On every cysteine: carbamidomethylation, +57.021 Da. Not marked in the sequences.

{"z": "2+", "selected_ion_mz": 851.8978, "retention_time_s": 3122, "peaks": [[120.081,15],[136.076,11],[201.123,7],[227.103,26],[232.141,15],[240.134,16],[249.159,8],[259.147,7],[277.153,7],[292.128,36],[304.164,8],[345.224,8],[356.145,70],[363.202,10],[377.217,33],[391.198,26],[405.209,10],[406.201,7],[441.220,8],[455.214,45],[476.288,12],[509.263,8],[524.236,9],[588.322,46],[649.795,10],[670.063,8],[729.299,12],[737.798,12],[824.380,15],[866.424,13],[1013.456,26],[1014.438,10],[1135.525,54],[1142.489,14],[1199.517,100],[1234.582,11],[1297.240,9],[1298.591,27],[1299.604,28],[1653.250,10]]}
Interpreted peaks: y2 +GR 232.141, y3 +L 345.224, y5 +GW 588.322, y7 +YD 866.424, y8 +M[+15.9949] 1013.456, y9 +E 1142.489, y10 +G 1199.517, y11 +V 1298.591, y11++ 649.795, b2 +IS 201.123, b4 +GF 405.209, y10-CH4SO 1135.525, y11-CH4SO 1234.582, b3-H2O 240.134, a4 377.217, internal SGF 292.128, internal GFV 304.164, internal SGFV 391.198, imm. F 120.081, imm. Y 136.076, y11 M+1 1299.604
What it could be:
1) ISGFVGEM[+15.9949]YDGWLGR: 99%
Modified residues: oxidation on M8; Molecular formula: C77H111N19O23S; Matched intensity: 64%; Cleavages seen: 9 of 14; Protein: Lipase member H (LIPH, Q8WWY8); Location: 159-173; Residues whose order the peaks leave open: I1-S2, G3-F4, Y9-D10, G11-W12, G14-R15

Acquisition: The sample originates from Homo sapiens. Fragmentation mode: HCD.